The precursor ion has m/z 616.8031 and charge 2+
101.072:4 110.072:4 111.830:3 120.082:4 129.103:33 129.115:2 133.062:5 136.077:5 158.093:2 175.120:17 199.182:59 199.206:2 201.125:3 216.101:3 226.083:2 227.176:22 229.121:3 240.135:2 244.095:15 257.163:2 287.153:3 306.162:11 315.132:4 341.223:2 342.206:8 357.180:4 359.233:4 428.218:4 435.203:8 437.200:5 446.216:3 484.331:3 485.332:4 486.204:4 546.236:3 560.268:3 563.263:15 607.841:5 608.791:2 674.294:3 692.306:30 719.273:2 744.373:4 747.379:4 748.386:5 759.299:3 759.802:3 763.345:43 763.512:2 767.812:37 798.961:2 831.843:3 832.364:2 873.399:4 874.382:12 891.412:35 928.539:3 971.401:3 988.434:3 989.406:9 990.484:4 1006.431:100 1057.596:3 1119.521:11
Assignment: LLDQAEQEMR
ID confidence: secure, 99%
PTMs: none
Molecular formula: C50H85N15O19S
Calculated monoisotopic mass: 1231.5867 Da
Bonds covered: 9 of 9
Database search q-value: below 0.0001
Ion assignments:
101.072 4 imm(Q)
110.072 4 unknown
111.830 3 unknown
120.082 4 unknown
129.103 33 unknown
129.115 2 imm(R)
133.062 5 unknown
136.077 5 unknown
158.093 2 y1-NH3
175.120 17 y1
199.182 59 a2
199.206 2 unknown
201.125 3 int LD-CO
216.101 3 int DQ-CO
226.083 2 unknown
227.176 22 b2
229.121 3 int LD
240.135 2 unknown
244.095 15 int DQ
257.163 2 unknown
287.153 3 unknown
306.162 11 y2
315.132 4 int DQA
341.223 2 unknown
342.206 8 b3
357.180 4 int LDQ
359.233 4 unknown
428.218 4 int LDQA
435.203 8 y3
437.200 5 y7-H2O++
446.216 3 unknown
484.331 3 unknown
485.332 4 unknown
486.204 4 unknown
546.236 3 y4-NH3
560.268 3 y9++
563.263 15 y4
607.841 5 unknown
608.791 2 unknown
674.294 3 y5-H2O
692.306 30 y5
719.273 2 unknown
744.373 4 unknown
747.379 4 unknown
748.386 5 unknown
759.299 3 unknown
759.802 3 unknown
763.345 43 y6
763.512 2 unknown
767.812 37 unknown
798.961 2 unknown
831.843 3 unknown
832.364 2 unknown
873.399 4 y7-H2O
874.382 12 y7-NH3
891.412 35 y7
928.539 3 unknown
971.401 3 unknown
988.434 3 unknown
989.406 9 y8-NH3
990.484 4 unknown
1006.431 100 y8
1057.596 3 unknown
1119.521 11 y9

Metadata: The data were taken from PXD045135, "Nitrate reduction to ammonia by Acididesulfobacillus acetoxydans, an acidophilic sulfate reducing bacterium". The specimen is from Acididesulfobacillus acetoxydans. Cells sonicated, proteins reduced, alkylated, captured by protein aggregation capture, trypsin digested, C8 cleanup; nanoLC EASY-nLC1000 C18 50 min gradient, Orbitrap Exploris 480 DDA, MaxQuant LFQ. Enzyme: trypsin. Spectra were recorded on Orbitrap Exploris 480 using HCD fragmentation.